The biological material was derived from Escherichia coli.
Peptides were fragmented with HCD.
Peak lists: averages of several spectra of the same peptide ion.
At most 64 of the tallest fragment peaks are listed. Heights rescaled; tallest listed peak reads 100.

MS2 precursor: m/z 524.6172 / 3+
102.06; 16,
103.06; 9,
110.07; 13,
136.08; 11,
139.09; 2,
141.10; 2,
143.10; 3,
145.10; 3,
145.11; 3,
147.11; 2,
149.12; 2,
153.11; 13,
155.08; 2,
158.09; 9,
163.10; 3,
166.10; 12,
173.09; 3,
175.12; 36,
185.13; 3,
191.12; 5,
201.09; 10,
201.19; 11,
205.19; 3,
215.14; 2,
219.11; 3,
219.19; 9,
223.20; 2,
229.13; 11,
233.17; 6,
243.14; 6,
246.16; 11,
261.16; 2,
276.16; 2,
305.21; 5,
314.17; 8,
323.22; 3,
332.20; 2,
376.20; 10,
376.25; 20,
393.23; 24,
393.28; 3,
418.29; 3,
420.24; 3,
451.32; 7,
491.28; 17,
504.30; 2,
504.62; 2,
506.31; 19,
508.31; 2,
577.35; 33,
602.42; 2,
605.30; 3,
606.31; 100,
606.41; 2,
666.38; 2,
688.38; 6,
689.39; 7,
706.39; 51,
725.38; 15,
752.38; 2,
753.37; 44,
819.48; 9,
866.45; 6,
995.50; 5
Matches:
  [iTRAQ8plex]-ADDFIEALFAR (prob. 0.99)
Modifications: an iTRAQ 8-plex tag on the N-terminus | Stretches of unproven order: none
Interpreted peaks: 102.06 [imm E]; 158.09 [y1-NH3]; 173.09 [int EA-CO]; 175.12 [y1]; 185.13 [int AL]; 191.12 [int FA-CO]; 201.09 [int EA]; 215.14 [int IE-CO]; 219.11 [int FA]; 229.13 [y2-NH3]; 233.17 [int FI-CO]; 243.14 [int IE]; 246.16 [y2]; 261.16 [int FI]; 305.21 [intact tag]; 314.17 [int IEA]; 332.20 [int ALF]; 376.20 [y3-NH3]; 376.25 [b1]; 393.23 [y3]; 491.28 [b2]; 506.31 [y4]; 577.35 [y5]; 606.31 [b3]; 688.38 [y6-H2O]; 706.39 [y6]; 725.38 [a4]; 753.37 [b4]; 819.48 [y7]; 866.45 [b5]; 995.50 [b6]